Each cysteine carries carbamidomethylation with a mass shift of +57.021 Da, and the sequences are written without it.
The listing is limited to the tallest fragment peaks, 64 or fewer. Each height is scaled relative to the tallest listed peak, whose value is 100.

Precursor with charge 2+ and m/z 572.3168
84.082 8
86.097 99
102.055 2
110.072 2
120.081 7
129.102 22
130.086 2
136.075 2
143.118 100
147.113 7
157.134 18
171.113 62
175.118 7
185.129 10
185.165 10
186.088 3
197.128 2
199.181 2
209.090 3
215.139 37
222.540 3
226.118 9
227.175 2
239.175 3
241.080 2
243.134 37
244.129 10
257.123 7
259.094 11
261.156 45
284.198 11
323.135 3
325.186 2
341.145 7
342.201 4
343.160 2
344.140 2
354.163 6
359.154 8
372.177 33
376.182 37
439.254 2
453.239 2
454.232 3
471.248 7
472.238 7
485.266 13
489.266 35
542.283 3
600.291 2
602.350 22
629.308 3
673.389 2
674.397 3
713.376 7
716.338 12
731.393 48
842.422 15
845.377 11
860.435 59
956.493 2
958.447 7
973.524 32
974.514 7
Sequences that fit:
#1 AVIEEILDNK - near certain, 99%
Mods: none
Share of listed intensity explained: 83%
Organism: Verticillium dahliae
Observed mass: 1142.619 Da
Peaks accounted for: Imm-K-NH3 84.082; Imm-L/I 86.097; Imm-E 102.055; y1-H2O 129.102; y1-NH3 130.086; a2 143.118; y1 147.113; b2 171.113; internal-IL-CO 199.181; internal-IE-CO 215.139; internal-IL 227.175; internal-EE-H2O 241.080; internal-IE 243.134; y2-NH3 244.129; internal-EE 259.094; y2 261.156; b3 284.198; internal-VIE 342.201; internal-LDN 343.160; internal-IEE-H2O 354.163; y3-NH3 359.154; internal-IEE 372.177; y3 376.182; internal-VIEE 471.248; y4-NH3 472.238; y4 489.266; b5 542.283; y5 602.350; y6-H2O 713.376; y6 731.393; y7-H2O 842.422; y7 860.435; y8-NH3 956.493; y8 973.524

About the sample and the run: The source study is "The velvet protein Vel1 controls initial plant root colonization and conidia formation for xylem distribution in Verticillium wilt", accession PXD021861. The origin of the sample is Verticillium dahliae JR2. The protein sample was treated with trypsin for digestion. Instrument for these spectra: Q Exactive HF. Fragment peaks have been charge-reduced to 1+ wherever their charge could be determined.